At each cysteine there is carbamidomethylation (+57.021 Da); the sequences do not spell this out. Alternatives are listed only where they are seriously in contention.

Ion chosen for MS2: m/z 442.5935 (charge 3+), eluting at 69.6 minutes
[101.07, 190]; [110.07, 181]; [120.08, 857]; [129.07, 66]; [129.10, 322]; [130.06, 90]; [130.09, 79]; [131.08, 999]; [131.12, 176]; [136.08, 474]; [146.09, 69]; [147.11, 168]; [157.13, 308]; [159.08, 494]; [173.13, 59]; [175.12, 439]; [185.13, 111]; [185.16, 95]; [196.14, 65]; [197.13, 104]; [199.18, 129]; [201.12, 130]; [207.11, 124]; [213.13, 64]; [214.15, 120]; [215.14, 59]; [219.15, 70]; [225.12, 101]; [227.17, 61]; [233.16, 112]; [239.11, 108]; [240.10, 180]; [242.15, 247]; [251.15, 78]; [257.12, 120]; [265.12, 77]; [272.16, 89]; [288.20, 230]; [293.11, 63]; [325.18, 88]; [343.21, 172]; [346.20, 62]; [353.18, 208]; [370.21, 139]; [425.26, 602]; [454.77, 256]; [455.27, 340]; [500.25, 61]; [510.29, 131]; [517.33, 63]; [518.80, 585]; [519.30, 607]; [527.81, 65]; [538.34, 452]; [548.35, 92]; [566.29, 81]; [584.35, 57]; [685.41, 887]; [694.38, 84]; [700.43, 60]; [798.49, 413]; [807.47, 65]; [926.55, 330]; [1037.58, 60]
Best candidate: SAIQQIFIHLR 99%
Formula: C61H100N18O15
Calculated monoisotopic mass: 1324.7616 Da
Precursor mass error: -2.2 ppm
Explained intensity: 64%
Bonds covered: 9 of 10
Measured neutral mass: 1324.759 Da
Residues whose order the peaks leave open: S1-A2
Peak identities:
  101.07 Q immonium
  110.07 H immonium
  120.08 F immonium
  131.08 a2
  157.13 internal AI-CO
  159.08 b2
  175.12 y1
  185.13 internal AI
  213.13 y3^2
  214.15 internal IQ-CO
  242.15 internal IQ
  251.15 internal IH
  257.12 internal QQ
  272.16 b3
  288.20 y2
  343.21 y5^2
  370.21 internal IQQ
  425.26 y3
  455.27 y7-NH3^2
  519.30 y8-NH3^2
  527.81 y8^2
  538.34 y4
  584.35 y9^2
  685.41 y5
  798.49 y6
  926.55 y7
  1037.58 y8-NH3

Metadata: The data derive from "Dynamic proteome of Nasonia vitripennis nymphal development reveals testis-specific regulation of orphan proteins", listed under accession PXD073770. Species: Nasonia vitripennis. The digesting enzyme was trypsin. Mass spectrometer used: Q Exactive HF.